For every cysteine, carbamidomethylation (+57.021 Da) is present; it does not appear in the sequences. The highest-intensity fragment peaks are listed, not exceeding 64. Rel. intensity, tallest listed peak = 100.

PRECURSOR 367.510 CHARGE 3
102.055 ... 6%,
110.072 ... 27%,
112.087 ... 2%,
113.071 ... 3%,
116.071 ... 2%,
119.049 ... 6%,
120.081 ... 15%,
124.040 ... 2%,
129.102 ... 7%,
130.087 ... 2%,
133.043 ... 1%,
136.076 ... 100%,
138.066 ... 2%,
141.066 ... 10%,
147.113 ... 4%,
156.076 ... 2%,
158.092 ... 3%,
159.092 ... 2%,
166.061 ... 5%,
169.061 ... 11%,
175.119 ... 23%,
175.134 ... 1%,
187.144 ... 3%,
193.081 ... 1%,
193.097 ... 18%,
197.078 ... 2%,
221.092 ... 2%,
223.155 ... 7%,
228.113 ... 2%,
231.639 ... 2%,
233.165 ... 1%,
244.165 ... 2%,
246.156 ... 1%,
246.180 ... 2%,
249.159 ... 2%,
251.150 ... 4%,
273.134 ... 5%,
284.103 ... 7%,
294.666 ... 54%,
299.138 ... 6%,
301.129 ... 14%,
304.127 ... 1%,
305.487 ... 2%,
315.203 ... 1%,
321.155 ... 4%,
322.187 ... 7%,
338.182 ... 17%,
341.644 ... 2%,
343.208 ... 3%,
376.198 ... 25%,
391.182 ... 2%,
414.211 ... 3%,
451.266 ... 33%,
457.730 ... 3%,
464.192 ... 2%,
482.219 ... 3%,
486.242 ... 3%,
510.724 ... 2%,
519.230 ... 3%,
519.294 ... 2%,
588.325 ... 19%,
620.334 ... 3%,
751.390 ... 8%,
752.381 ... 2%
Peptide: EGYYHIYR, probability 99%
Modified residues: none; Explained intensity: 76%; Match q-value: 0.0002; From protein: Complement factor H (LOC106590829, A0ABM3CBB1); Species: Salmo salar; Residues whose order the peaks leave open: none
Labelled peaks: 136.076 = Y immonium; 294.666 = y4++; 451.266 = y3; 110.072 = H immonium; 376.198 = y5++; 175.119 = y1; 588.325 = y4; 193.097 = internal GY-CO; 338.182 = y2; 301.129 = internal YH; 169.061 = b2-H2O; 751.390 = y5; 223.155 = internal HI-CO; 102.055 = a1; 273.134 = internal YH-CO; 251.150 = internal HI; 321.155 = y2-NH3; 457.730 = y6++; 158.092 = y1-NH3; 486.242 = y7++; 414.211 = internal YHI; 221.092 = internal GY; 305.487 = y6+++; 464.192 = internal YYH; 112.087 = R-NH3 immonium

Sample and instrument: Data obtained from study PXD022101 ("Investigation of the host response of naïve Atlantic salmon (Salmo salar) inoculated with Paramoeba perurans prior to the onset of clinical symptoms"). The sample was prepared from Salmo salar. Proteins were digested with trypsin. Mass spectrometer Q Exactive, fragmentation HCD.